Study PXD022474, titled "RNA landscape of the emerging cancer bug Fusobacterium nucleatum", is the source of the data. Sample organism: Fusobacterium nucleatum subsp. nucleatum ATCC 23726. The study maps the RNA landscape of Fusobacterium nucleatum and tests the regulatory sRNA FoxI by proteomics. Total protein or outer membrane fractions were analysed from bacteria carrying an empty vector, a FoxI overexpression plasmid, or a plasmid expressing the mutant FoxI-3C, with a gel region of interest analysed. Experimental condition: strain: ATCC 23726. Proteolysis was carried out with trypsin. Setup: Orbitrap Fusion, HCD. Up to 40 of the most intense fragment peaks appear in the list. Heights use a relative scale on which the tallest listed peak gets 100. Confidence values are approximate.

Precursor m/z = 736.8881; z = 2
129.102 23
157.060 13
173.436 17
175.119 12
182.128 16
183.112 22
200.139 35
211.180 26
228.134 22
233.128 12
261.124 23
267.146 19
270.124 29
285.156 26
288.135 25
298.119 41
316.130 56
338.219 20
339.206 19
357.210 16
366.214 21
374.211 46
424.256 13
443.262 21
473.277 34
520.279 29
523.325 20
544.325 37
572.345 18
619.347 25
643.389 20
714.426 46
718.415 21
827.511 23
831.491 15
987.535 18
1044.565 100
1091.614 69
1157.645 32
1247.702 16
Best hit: [Acetyl]-SWIGC[Carbamidomethyl]IAVGIAQR - 85%
Modifications: acetylation on the N-terminus and carbamidomethylation on C5 | Theoretical neutral mass: 1471.7606 Da | Error: +0.7 ppm | Intensity explained: 44% | Bond coverage: 9 of 12 | Protein: Acyl-CoA dehydrogenase, C-terminal domain protein (acdA, D5REL3) | Protein positions: 242-254 | Neutral mass: 1471.762 Da | Order not fixed by the main ion series: S1-W2, G9-I10, A11-Q12
Ions assigned:
129.102 23 unassigned
157.060 13 unassigned
173.436 17 unassigned
175.119 12 y1
182.128 16 unassigned
183.112 22 unassigned
200.139 35 unassigned
211.180 26 unassigned
228.134 22 internal AVG
233.128 12 unassigned
261.124 23 unassigned
267.146 19 unassigned
270.124 29 unassigned
285.156 26 unassigned
288.135 25 a2
298.119 41 b2-H2O
316.130 56 b2
338.219 20 unassigned
339.206 19 unassigned
357.210 16 unassigned
366.214 21 unassigned
374.211 46 y3
424.256 13 unassigned
443.262 21 unassigned
473.277 34 unassigned
520.279 29 unassigned
523.325 20 unassigned
544.325 37 y5
572.345 18 unassigned
619.347 25 unassigned
643.389 20 y6
714.426 46 y7
718.415 21 unassigned
827.511 23 y8
831.491 15 unassigned
987.535 18 y9
1044.565 100 y10
1091.614 69 unassigned
1157.645 32 y11
1247.702 16 unassigned